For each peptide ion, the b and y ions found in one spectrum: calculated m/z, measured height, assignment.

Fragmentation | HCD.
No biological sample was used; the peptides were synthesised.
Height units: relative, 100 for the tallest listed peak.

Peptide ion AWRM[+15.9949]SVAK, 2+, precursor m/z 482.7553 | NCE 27
147.113;90[y1]  218.150;70[y2]  258.124;9[b2]  317.218;6[y3]  324.650;2[b5++]  374.184;8[b6++]  404.250;3[y4]  409.703;2[b7++]
414.225;5[b3]  447.237;9[y7++]  551.286;5[y5]  561.260;2[b4]  648.292;12[b5]  707.387;13[y6]  747.361;75[b6]  818.398;100[b7]

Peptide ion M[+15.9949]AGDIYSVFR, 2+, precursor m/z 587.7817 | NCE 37
175.119;27[y1]  219.080;37[b2]  276.101;6[b3]  322.187;14[y2]  391.128;22[b4]  421.256;9[y3]  508.288;55[y4]  671.351;100[y5]
784.435;63[y6]  899.462;27[y7]  956.484;81[y8]  1027.521;33[y9]

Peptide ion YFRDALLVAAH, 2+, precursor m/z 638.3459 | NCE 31
156.077;100[y1]  227.114;30[y2]  298.151;19[y3]  397.219;6[y4]  440.240;4[b7++]  467.240;2[b3]  489.774;6[b8++]  510.303;2[y5]
525.293;2[b9++]  582.267;2[b4]  653.304;1[b5]  766.388;6[b6]  879.472;21[b7]  978.541;17[b8]  1049.578;22[b9]  1120.615;45[b10]

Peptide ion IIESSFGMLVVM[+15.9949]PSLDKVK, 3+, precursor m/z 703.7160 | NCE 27
147.113;5[y1]  227.175;41[b2]  246.181;2[y2]  356.218;6[b3]  374.276;3[y3]  393.740;2[y7++]  443.250;2[b4]  467.257;3[y8++]
489.303;3[y4]  516.792;3[y9++]  566.326;2[y10++]  602.387;1[y5]  622.868;4[y11++]  677.350;1[b6]  688.388;4[y12++]  689.419;2[y6]
716.899;11[y13++]  786.472;36[y7]  790.433;12[y14++]  833.949;14[y15++]  865.412;4[b8]  877.465;34[y16++]  932.483;8[b17++]  933.507;34[y8]
941.986;100[y17++]  978.496;4[b9]  982.018;1[b18++]  998.528;24[y18++]  1032.576;25[y9]  1131.644;16[y10]  1244.728;9[y11]  1375.769;2[y12]
1432.790;5[y13]

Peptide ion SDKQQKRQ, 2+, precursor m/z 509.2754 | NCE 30
147.076;25[y1]  203.066;4[b2]  303.178;14[y2]  331.161;6[b3]  408.246;100[y6++]  431.272;12[y3]  436.241;20[b7++]  459.220;13[b4]
465.759;16[y7++]  559.331;29[y4]  587.278;4[b5]  687.390;37[y5]  715.373;3[b6]  815.485;4[y6]  871.474;8[b7]

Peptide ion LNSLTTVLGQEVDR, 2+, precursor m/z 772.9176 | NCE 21
175.119;5[y1]  228.134;15[b2]  290.146;9[y2]  315.166;16[b3]  389.214;6[y3]  428.250;9[b4]  518.257;11[y4]  529.298;9[b5]
559.296;1[y10++]  630.346;4[b6]  646.315;11[y5]  659.354;5[y12++]  703.337;100[y6]  716.376;2[y13++]  729.414;19[b7]  816.421;88[y7]
842.498;13[b8]  899.520;3[b9]  915.489;21[y8]  1016.537;33[y9]  1027.578;3[b10]  1117.585;40[y10]  1156.621;2[b11]  1230.669;6[y11]
1255.689;3[b12]  1317.701;12[y12]

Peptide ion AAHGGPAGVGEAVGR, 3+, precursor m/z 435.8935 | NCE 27
175.119;4[y1]  201.627;2[y4++]  232.140;17[y2]  246.122;2[b6++]  280.140;4[b3]  281.640;1[b7++]  294.659;5[y6++]  310.151;8[b8++]
331.209;24[y3]  337.162;4[b4]  344.193;2[y7++]  359.685;5[b9++]  388.196;4[b10++]  394.183;7[b5]  402.246;61[y4]  452.717;3[b11++]
491.236;2[b6]  531.289;18[y5]  562.273;8[b7]  588.310;100[y6]  619.295;82[b8]  687.378;2[y7]  718.363;14[b9]  744.400;3[y8]
775.385;6[b10]  904.427;2[b11]

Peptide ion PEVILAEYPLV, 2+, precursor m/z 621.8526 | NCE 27
118.086;6[y1]  227.103;9[b2]  231.170;8[y2]  326.171;32[b3]  328.223;99[y3]  439.255;27[b4]  491.286;23[y4]  552.339;18[b5]
623.376;18[b6]  752.419;78[b7]  915.482;100[b8]  1012.535;6[b9]  1125.619;8[b10]

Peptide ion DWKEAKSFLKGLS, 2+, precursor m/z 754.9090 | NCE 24
106.050;3[y1]  219.134;4[y2]  302.114;5[b2]  404.250;9[y4]  430.208;3[b3]  559.251;9[b4]  604.356;21[y11++]  617.335;45[b10++]
630.288;8[b5]  645.846;17[b11++]  697.396;57[y12++]  702.388;100[b12++]  751.435;9[y7]  758.383;6[b6]  845.415;3[b7]  879.530;5[y8]
950.567;9[y9]  992.484;3[b8]  1079.609;16[y10]  1105.568;9[b9]  1207.704;4[y11]